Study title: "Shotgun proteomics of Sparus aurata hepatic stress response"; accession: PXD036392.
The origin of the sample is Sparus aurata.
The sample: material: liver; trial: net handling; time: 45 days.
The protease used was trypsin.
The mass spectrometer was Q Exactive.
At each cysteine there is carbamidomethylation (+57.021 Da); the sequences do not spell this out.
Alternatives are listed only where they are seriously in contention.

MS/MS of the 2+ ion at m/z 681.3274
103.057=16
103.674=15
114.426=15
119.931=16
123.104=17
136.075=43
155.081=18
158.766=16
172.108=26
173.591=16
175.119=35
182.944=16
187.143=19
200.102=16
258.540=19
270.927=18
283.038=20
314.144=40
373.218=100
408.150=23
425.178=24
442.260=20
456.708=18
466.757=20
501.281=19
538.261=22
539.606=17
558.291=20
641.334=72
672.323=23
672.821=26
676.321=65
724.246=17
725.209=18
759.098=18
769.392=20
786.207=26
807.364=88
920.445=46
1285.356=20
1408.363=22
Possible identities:
1. QANQLMSTDPTR	0.99
Mods: none; Precursor mass error: -0.2 ppm; Matched intensity: 46%; Bond coverage: 7 of 11; Order not shown by the fragments: Q1-A2, S7-D9, P10-T11
Annotated peaks: 175.119 y1, 373.218 y3, 676.321 y6, 807.364 y7, 920.445 y8, 200.102 b2, 314.144 b3, 425.178 b4-NH3, 538.261 b5-NH3, 172.108 a2, 672.323 parent-H2O++, 672.821 parent-H2O++ isotope